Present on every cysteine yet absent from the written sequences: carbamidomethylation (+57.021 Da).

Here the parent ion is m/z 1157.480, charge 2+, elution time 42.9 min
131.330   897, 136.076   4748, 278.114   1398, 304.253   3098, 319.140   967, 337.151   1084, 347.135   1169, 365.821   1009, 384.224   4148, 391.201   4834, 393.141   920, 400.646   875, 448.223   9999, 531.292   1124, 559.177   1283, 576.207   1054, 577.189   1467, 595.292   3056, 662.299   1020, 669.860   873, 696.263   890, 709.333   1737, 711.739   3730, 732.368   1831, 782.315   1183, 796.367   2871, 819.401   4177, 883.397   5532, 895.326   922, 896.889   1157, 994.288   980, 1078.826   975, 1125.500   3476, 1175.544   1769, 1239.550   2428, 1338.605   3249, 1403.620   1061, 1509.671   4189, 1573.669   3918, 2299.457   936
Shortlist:
- GGSYNDFGNYNNQSSNFGPM[Oxidation]K - 0.90
Formula: C98H136N28O36S
Calculated mass: 2312.9393 Da
Cleavages seen: 9 of 20
Neutral mass: 2312.945 Da
Fragment matches: 136.076 (imm Y), 278.114 (internal YN), 319.140 (internal FGN), 347.135 (b4-H2O), 384.224 (y4-CH4SO), 391.201 (y3), 393.141 (internal YND), 448.223 (y4), 531.292 (y5-CH4SO), 576.207 (b6-H2O), 577.189 (b6-NH3), 595.292 (y5), 709.333 (y6), 732.368 (y7-CH4SO), 796.367 (y7), 819.401 (y8-CH4SO), 883.397 (y8), 895.326 (b9-NH3), 1125.500 (y10), 1175.544 (y11-CH4SO), 1239.550 (y11), 1338.605 (y12-CH4SO), 1509.671 (y14-CH4SO), 1573.669 (y14)

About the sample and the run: The analysed material came from Homo sapiens. Acquired with HCD fragmentation.